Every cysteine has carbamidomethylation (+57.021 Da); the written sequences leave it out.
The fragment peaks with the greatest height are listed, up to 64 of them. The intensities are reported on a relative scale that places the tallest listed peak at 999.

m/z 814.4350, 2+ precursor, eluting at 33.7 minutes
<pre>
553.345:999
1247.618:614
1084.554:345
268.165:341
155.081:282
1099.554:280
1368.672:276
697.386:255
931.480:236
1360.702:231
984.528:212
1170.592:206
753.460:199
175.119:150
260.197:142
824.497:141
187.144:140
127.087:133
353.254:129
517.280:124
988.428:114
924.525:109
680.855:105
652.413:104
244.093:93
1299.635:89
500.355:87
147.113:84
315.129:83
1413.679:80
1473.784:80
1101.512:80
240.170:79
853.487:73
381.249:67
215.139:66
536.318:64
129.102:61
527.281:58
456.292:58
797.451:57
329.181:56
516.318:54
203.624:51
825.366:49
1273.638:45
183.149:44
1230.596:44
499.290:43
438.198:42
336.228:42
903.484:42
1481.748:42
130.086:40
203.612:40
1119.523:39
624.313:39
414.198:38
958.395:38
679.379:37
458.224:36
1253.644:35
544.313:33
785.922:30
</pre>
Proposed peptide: GPLLYCARPPQDLK - confident, 99%
Modified residues: only the fixed ones; Calculated mass: 1626.8552 Da; Intensity explained: 52%; Backbone bonds with an ion: 11 of 13; Source protein: Leucine-rich repeat-containing protein 47 (LRRC47, Q8N1G4); Location: 385-398; Species: Homo sapiens; Precursor neutral mass: 1626.855 Da
Annotation:
y10+ 1247.618
y9+ 1084.554
b3+ 268.165
b2+ 155.081
b12+ 1368.672
y6+ 697.386
b8+ 931.480
y11+ 1360.702
y2+ 260.197
a2+ 127.087
a4+ 353.254
y8+ 924.525
y11++ 680.855
QD internal 244.093
y1+ 147.113
y12+ 1473.784
a3+ 240.170
y7+ 853.487
b4+ 381.249
y1-H2O+ 129.102
a5+ 516.318
y10-NH3+ 1230.596
PPQD internal 438.198
a8+ 903.484
b13+ 1481.748
y1-NH3+ 130.086
y10++ 624.313
y6-H2O+ 679.379
b11+ 1253.644
b5+ 544.313
y13++ 785.922
Probably co-isolated: TLNEADCATVPPAIR, charge 2, m/z 814.41; its peaks: y1+ 175.119, b2+ 215.139, b3+ 329.181, y4+ 456.292, b4+ 458.224, y5+ 553.345, y6+ 652.413, y7+ 753.460, y8+ 824.497, y9+ 984.528, y10+ 1099.554, y11+ 1170.592, y12+ 1299.635, y13+ 1413.679

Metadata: The analysed material came from Homo sapiens. Recorded for this sample: material: right atrium biopsy; clinical group: mitral valve regurgitation; fraction: 1. The proteins were cleaved with trypsin. Spectra were recorded on Q Exactive using HCD fragmentation.